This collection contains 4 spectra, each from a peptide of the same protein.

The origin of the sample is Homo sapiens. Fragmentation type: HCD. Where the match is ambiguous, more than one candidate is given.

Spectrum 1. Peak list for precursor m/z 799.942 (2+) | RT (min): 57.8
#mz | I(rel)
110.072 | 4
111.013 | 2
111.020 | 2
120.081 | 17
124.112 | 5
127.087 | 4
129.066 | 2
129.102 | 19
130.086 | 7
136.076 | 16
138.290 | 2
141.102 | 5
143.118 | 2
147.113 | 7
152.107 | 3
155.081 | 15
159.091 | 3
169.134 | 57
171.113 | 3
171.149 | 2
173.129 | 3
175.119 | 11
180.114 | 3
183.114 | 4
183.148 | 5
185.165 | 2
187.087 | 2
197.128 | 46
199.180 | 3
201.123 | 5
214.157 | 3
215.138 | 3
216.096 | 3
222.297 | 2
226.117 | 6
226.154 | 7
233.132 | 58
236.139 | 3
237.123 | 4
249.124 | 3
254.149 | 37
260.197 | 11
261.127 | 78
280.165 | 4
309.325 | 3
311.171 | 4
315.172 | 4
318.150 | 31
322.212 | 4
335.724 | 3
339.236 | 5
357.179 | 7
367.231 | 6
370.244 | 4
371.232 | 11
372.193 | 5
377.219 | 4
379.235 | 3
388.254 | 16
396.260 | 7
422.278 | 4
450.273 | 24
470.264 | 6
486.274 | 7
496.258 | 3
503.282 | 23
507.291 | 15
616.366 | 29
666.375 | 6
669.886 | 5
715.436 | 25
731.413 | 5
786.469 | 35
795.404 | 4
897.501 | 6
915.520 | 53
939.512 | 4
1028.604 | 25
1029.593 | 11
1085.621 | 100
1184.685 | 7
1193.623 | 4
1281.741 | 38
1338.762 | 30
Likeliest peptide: M(+15.99)LGPVGIEAVLDQLK
Estimated probability: 99%
Labelled peaks: {"1085.621": "y10", "261.127": "b2", "233.132": "a2", "915.520": "y8", "197.128": "b2-CH4SO", "1281.741": "y12", "254.149": "b3-CH4SO", "786.469": "y7", "318.150": "b3", "1338.762": "y13", "616.366": "y5", "1028.604": "y9", "715.436": "y6", "450.273": "b5-CH4SO", "503.282": "y4", "129.102": "y1-H2O", "388.254": "y3", "155.081": "int GP", "507.291": "b6-CH4SO", "260.197": "y2", "371.232": "y3-NH3", "147.113": "y1", "357.179": "int LDQ", "130.086": "y1-NH3", "1184.685": "y11", "897.501": "y8-H2O", "470.264": "int LDQL", "367.231": "int LGPV", "669.886": "y13++", "370.244": "y3-H2O", "127.087": "int GP-CO", "1193.623": "b12-H2O", "795.404": "b8-H2O", "311.171": "int GPVG", "496.258": "b5-H2O", "171.113": "int LG", "143.118": "int LG-CO"}

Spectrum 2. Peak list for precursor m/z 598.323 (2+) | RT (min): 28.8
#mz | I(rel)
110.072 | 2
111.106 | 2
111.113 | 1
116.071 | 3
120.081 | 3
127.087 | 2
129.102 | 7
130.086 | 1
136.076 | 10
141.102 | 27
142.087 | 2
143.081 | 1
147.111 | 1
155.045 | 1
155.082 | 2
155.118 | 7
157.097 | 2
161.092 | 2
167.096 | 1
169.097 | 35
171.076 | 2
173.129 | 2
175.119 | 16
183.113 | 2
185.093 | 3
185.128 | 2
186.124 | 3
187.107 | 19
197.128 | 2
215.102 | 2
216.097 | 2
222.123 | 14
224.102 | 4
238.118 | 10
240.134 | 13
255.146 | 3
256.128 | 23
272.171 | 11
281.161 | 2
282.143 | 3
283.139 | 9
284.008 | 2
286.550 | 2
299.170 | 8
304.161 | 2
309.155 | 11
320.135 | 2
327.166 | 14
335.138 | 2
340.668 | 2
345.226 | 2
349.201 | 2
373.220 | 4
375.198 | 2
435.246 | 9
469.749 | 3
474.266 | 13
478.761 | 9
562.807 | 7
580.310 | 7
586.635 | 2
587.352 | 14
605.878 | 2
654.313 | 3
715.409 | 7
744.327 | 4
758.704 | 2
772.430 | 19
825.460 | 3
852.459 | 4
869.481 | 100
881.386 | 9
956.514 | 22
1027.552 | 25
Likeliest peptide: APASPGQLTTPR
Estimated probability: 99%
Labelled peaks: {"869.481": "y8", "169.097": "b2", "141.102": "a2", "1027.552": "y10", "256.128": "int PAS", "956.514": "y9", "772.430": "y7", "175.119": "y1", "587.352": "y5", "222.123": "b3-H2O", "327.166": "b4", "240.134": "b3", "474.266": "y4", "309.155": "b4-H2O", "272.171": "y2", "238.118": "int PAS-H2O", "478.761": "y9++", "435.246": "y8++", "283.139": "int PGQ", "299.170": "a4", "715.409": "y6", "562.807": "y11++", "373.220": "y3", "852.459": "y8-NH3", "255.146": "y2-NH3", "185.093": "int SP", "349.201": "y6-H2O++", "155.082": "int PG", "127.087": "int PG-CO", "157.097": "int SP-CO"}

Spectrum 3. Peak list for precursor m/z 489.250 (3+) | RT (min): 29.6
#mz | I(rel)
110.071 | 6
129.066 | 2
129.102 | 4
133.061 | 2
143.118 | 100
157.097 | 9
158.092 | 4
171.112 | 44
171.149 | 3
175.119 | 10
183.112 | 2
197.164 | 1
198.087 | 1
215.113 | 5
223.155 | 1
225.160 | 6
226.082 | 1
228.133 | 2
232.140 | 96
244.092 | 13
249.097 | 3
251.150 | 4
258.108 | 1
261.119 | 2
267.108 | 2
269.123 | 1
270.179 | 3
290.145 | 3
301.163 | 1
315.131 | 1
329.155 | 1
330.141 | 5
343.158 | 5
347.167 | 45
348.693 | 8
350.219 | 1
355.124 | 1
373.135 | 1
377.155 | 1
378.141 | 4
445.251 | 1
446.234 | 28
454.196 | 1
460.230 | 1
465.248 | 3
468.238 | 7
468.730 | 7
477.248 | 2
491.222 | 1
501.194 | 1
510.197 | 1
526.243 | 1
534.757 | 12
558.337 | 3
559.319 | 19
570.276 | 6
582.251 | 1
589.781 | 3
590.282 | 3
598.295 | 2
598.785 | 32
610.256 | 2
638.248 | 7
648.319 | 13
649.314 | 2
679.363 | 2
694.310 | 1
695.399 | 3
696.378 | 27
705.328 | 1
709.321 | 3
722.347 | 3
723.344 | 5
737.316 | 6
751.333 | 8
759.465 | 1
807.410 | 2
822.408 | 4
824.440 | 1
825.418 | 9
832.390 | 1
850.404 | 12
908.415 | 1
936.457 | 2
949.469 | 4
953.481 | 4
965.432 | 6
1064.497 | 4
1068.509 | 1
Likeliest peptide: AVVGADQEHLVN(+0.98)GR
Estimated probability: 99%
Labelled peaks: {"143.118": "a2", "232.140": "y2", "347.167": "y3", "171.112": "b2", "598.785": "y11++", "446.234": "y4", "696.378": "y6", "559.319": "y5", "648.319": "y12++", "244.092": "int DQ", "534.757": "y9++", "175.119": "y1", "825.418": "y7", "157.097": "int VG", "348.693": "y6++", "468.730": "y8-NH3++", "468.238": "y8-H2O++", "110.071": "Imm-H", "570.276": "y10++", "343.158": "int VGAD", "330.141": "y3-NH3", "215.113": "y2-NH3", "251.150": "int HL", "129.102": "int VG-CO", "158.092": "y1-NH3", "953.481": "y8", "590.282": "y11-H2O++ M+1", "270.179": "b3", "589.781": "y11-H2O++", "465.248": "int HLVN(+0.98)", "249.097": "int EH-H2O", "228.133": "int VGA", "267.108": "int EH", "936.457": "y8-NH3", "129.066": "int GA", "807.410": "y7-H2O", "350.219": "int HLV", "258.108": "int QE", "329.155": "y3-H2O", "510.197": "int DQEH", "1068.509": "y9", "373.135": "int DQE", "355.124": "int DQE-H2O", "223.155": "int HL-CO", "526.243": "y9-NH3++", "315.131": "int ADQ"}

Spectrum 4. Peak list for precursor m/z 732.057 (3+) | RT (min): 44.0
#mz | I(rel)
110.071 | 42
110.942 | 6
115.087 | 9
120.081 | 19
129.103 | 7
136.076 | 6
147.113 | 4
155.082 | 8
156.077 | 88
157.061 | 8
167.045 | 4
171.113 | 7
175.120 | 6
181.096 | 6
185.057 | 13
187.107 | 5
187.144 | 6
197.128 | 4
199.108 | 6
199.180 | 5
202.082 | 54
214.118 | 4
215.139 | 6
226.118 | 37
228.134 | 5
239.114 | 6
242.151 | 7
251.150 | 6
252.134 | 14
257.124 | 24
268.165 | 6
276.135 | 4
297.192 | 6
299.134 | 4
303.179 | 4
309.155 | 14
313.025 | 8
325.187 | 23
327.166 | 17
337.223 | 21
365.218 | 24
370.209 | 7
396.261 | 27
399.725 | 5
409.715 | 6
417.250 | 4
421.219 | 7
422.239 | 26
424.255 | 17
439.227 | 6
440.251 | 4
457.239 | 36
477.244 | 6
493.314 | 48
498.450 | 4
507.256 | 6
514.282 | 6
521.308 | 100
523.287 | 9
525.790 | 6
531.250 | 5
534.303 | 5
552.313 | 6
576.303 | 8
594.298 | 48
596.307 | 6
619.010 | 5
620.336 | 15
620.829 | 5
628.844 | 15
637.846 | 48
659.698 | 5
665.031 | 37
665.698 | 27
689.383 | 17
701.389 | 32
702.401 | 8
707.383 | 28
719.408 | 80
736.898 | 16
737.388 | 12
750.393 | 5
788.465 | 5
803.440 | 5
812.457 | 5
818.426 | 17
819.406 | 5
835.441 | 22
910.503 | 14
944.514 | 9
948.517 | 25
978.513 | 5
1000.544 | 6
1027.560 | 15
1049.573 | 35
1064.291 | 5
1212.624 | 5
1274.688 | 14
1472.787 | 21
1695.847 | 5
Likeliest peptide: SNPPGLGVPTPQTLQLHSLTH
Estimated probability: 99%
Labelled peaks: {"521.308": "int PPGLGV", "156.077": "y1", "202.082": "b2", "637.846": "y11++", "594.298": "y5", "110.071": "Imm-H", "665.031": "y19+++", "457.239": "y4", "1049.573": "y9", "707.383": "y6", "422.239": "int PPGLG", "948.517": "y8", "365.218": "int PPGL", "257.124": "y2", "325.187": "int PGLG", "835.441": "y7", "1472.787": "y13", "424.255": "int PGLGV", "327.166": "int TPQ", "736.898": "y13++", "628.844": "y11-H2O++", "252.134": "int PPG", "309.155": "int NPP", "1274.688": "y11", "185.057": "b2-NH3", "370.209": "y3", "409.715": "y7-NH3++", "439.227": "y4-H2O", "268.165": "int PGL", "239.114": "y2-H2O", "228.134": "int GLG", "299.134": "b3", "440.251": "int PQTL"}

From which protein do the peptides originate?
Septin-12 (SEPTIN12, Q8IYM1).

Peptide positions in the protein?
MLGPVGIEAVLDQLK (26-40), SNPPGLGVPTPQTLQLHSLTH (77-97), AVVGADQEHLVNGR (248-261), APASPGQLTTPR (331-342).

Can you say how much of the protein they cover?
They cover 62 of 358 residues (17%).